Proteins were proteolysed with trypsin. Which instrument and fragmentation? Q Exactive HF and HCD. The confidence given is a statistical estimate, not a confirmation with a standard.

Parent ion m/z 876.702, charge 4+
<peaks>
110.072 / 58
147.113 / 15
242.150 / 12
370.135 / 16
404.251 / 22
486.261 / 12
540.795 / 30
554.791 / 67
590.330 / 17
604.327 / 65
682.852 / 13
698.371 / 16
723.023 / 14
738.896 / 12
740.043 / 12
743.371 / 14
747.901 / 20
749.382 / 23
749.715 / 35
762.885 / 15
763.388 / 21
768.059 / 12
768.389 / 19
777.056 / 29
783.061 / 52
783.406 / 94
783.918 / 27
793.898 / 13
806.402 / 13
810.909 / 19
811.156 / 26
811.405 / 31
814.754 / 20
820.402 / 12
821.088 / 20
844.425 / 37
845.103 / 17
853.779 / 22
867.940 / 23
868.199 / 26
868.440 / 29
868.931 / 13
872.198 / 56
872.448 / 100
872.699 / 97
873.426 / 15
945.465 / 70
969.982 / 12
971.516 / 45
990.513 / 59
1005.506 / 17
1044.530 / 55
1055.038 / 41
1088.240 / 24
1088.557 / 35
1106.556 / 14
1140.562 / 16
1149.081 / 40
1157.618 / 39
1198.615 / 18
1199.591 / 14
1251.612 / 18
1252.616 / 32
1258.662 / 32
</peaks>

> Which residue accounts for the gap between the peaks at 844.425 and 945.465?
The peaks are 101.040 apart, matching threonine (T) with residue mass 101.048.

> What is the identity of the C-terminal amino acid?
The residue is lysine (K).

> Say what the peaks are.
ion	m/z
y(1) +K	147.113
y(4) +ASV	404.251
y(7) +SHD	743.371
y(8) +T	844.425
y(9) +T	945.465
y(10) +V	1044.530
y(11) +L	1157.618
y(12) +T	1258.662
y(13)++ +H	698.371
y(14)++ +E	762.885
y(15)++ +D	820.402
y(17)++ +WL	969.982
y(18)++ +A	1005.506
y(21)++ +SSL	1149.081
y(22)++ +V	1198.615
y(23)+++ +H	845.103
b(2) +IQ	242.150
b(8)	971.516
b(8)++	486.261
b(9)++ +H	554.791
b(10)++ +V	604.327
b(13)++ +SSL	747.901
b(17)++	990.513
b(18)++ +E	1055.038
b(19)+++ +H	749.382
b(20)+++ +T	783.061
b(22)+++ +LV	853.779
y(15)-H2O++	811.405
y(16)-NH3++	868.440
y(21)-NH3++	1140.562
b(12)-NH3++	682.852
b(13)-H2O++	738.896
b(15)-NH3++	867.940
precursor-H2O++++	872.198
precursor-NH3++++	872.448
imm(H)	110.072
b(19)+++ iso1	749.715
y(14)++ iso1	763.388
precursor-NH3++++ iso1	872.699

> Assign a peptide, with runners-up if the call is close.
IQDAHRLHHVSSLAWLDEHTLVTTSHDASVK (confidence 99%)

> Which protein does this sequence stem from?
WD repeat-containing protein 1 (Wdr1, O88342), residues 570 to 600.

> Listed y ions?
y1, y4, y7, y8, y9, y10, y11, y12, y13, y14, y15, y17, y18, y21, y22 and y23.

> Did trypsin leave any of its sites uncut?
Yes: after R6 (1 in all).

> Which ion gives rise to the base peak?
Identity of m/z 872.448: precursor-NH3++++ - the whole peptide after loss of ammonia.